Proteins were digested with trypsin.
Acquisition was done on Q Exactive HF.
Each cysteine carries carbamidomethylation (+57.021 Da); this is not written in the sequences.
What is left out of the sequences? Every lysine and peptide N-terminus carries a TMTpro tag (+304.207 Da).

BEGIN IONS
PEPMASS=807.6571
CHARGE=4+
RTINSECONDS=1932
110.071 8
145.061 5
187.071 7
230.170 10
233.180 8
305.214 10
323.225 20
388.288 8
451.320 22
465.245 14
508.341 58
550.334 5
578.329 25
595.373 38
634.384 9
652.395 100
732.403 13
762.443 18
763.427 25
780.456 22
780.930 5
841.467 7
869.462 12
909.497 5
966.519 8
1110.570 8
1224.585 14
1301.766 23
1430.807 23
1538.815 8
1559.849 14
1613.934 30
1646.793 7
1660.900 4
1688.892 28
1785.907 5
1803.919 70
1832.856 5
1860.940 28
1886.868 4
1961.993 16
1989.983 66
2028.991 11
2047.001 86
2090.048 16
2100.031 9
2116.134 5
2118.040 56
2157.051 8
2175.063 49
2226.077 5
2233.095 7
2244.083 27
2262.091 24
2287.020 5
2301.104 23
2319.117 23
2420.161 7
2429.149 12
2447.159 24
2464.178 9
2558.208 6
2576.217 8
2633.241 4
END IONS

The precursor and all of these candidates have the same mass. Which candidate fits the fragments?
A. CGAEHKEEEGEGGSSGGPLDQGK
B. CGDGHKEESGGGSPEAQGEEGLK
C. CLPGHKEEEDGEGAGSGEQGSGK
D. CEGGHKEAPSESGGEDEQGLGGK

C
In terms of matched b and y ions, the counts are 3 for A, 2 for B, 27 for C and 3 for D.

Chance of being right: 99%
Peak identities:
imm H	110.071
internal GS	145.061
internal GE	187.071
intact tag	305.214
y1	451.320
b1	465.245
y2	508.341
a2	550.334
b2	578.329
y3	595.373
y4-H2O	634.384
y4	652.395
b4	732.403
y5-H2O	762.443
y5-NH3	763.427
y5	780.456
a5	841.467
b5	869.462
y6	909.497
y7	966.519
y9	1110.570
b18(2+)	1224.585
b6	1301.766
b7	1430.807
b8	1559.849
a9	1660.900
b9	1688.892
b10-H2O	1785.907
b10	1803.919
b11	1860.940
a12	1961.993
b12	1989.983
b13-H2O	2028.991
b13	2047.001
a14	2090.048
b14-H2O	2100.031
b14	2118.040
b15-H2O	2157.051
b15	2175.063
b16-H2O	2244.083
b16	2262.091
b17-H2O	2301.104
b17	2319.117
b19-H2O	2558.208
b19	2576.217
b20	2633.241